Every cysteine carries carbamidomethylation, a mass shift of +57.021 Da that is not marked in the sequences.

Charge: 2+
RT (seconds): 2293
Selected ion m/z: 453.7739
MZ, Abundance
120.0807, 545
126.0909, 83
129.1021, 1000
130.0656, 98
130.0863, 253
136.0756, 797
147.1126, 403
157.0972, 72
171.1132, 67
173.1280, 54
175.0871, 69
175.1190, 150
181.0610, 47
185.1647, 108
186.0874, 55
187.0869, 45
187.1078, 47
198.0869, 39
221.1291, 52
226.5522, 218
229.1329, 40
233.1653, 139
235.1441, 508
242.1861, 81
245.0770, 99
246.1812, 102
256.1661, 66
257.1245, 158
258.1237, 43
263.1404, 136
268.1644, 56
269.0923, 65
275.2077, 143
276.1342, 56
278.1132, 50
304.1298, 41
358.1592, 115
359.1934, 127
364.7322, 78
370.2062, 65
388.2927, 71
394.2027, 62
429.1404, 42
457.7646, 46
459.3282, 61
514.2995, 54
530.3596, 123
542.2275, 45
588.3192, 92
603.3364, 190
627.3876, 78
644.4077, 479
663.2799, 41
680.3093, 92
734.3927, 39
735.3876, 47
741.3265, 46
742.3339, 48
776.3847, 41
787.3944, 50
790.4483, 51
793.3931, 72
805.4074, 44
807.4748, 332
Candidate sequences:
1) VYNAALKK (50%)
2) VYNAAIKK (50%)
Observed mass: 905.533 Da
Assignments under the best match: y1 at 147.11, y2 at 275.21, y3 at 388.29, y4 at 459.33, y5 at 530.36, y6 at 644.41, y7 at 807.47, b2 at 263.14, y1-H2O at 129.10, y1-NH3 at 130.09, y6-NH3 at 627.39, y7-NH3 at 790.45, a2 at 235.14, int. AAL at 256.17, int. NAA at 257.12, int. NAAL at 370.21, immonium Y at 136.08

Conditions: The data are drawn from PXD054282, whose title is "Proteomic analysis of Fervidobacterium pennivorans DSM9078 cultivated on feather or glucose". In terms of species, the sample is from Fervidobacterium pennivorans DSM 9078. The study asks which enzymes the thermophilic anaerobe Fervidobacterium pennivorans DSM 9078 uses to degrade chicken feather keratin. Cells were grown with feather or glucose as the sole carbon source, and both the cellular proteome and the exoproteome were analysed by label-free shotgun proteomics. Sample conditions: strain: DSM 9078; genome: CP003260. The protease here was trypsin. Acquired on Orbitrap Exploris 480.